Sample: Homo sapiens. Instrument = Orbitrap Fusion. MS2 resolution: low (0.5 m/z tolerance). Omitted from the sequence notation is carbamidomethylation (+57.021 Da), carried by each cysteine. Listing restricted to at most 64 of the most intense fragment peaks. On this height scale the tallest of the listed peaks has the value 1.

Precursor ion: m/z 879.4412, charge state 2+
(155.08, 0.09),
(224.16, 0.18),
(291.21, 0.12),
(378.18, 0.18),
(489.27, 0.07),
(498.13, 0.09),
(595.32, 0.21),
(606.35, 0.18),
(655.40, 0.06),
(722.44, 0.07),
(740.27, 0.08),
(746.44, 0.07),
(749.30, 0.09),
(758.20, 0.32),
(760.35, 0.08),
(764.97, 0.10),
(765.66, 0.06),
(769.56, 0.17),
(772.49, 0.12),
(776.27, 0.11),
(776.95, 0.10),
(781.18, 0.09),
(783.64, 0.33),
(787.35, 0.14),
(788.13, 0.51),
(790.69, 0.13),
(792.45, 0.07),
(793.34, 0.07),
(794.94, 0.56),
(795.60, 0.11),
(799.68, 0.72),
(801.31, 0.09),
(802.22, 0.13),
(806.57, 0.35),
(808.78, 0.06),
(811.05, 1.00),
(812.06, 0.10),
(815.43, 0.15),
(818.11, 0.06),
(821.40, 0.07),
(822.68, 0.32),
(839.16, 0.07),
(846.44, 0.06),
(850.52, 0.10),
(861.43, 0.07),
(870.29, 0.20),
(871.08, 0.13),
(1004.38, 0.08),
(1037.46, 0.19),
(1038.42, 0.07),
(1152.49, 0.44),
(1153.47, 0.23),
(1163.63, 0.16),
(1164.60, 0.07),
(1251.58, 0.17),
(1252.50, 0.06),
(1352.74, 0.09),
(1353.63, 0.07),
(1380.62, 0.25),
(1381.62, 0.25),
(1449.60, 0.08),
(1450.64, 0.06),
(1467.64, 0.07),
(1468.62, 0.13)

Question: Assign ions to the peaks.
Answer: 155.08 = y1 | 291.21 = y2 | 378.18 = y3 | 606.35 = y5 | 1163.63 = y10 | 787.35 = y13^2+ | 595.32 = b5 | 1037.46 = b9 | 1152.49 = b10 | 1251.58 = b11 | 1380.62 = b12 | 1467.64 = b13 | 489.27 = y4-H2O | 1449.60 = b13-H2O | 870.29 = precursor-H2O^2+ | 1038.42 = b9 iso1 | 1153.47 = b10 iso1 | 1164.60 = y10 iso1 | 1252.50 = b11 iso1 | 1381.62 = b12 iso1

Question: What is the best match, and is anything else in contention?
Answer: ALER(+10)DPTEDDVESK(+8)K(+8)
Probability correct: 99%

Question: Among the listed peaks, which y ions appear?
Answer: y1, y2, y3, y5, y10 and y13.

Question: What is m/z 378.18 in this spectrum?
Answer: The peak at m/z 378.18 is y3: the last 3 residues (SKK), charge 1+.

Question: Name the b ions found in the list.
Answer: b5, b9, b10, b11, b12 and b13.